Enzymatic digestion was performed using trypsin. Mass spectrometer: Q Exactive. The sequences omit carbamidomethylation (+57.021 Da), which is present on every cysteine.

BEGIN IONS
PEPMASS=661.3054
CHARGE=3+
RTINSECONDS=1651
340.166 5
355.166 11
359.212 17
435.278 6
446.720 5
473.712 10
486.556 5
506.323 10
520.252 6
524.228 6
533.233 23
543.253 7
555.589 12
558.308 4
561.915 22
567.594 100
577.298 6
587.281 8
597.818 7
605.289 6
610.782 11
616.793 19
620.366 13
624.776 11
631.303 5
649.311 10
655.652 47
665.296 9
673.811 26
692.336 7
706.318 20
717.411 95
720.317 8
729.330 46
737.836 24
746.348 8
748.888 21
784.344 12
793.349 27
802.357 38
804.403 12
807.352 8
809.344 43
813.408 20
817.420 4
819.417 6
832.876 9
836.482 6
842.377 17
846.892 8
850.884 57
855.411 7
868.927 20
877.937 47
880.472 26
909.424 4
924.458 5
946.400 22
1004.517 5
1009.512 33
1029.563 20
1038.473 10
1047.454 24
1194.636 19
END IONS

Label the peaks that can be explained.
533.233 = y_5, 809.344 = y_7 +FE, 946.400 = y_8 +H, 473.712 = y_8^2+, 1047.454 = y_9 +T, 524.228 = y_9^2+, 616.793 = y_11^2+ +GK, 673.811 = y_12^2+ +N, 737.836 = y_13^2+ +Q, 802.357 = y_14^2+ +E, 850.884 = y_15^2+ +P, 567.594 = y_15^3+, 605.289 = y_16^3+ +L, 807.352 = b_8, 587.281 = b_11^2+ +KTH, 846.892 = b_16^2+, 665.296 = y_12-NH3^2+, 729.330 = y_13-NH3^2+, 793.349 = y_14-H2O^2+, 842.377 = y_15-NH3^2+

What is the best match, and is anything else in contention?
(-17.03)-QGLPEQNGKTHFEAGDDR
Probability: 99%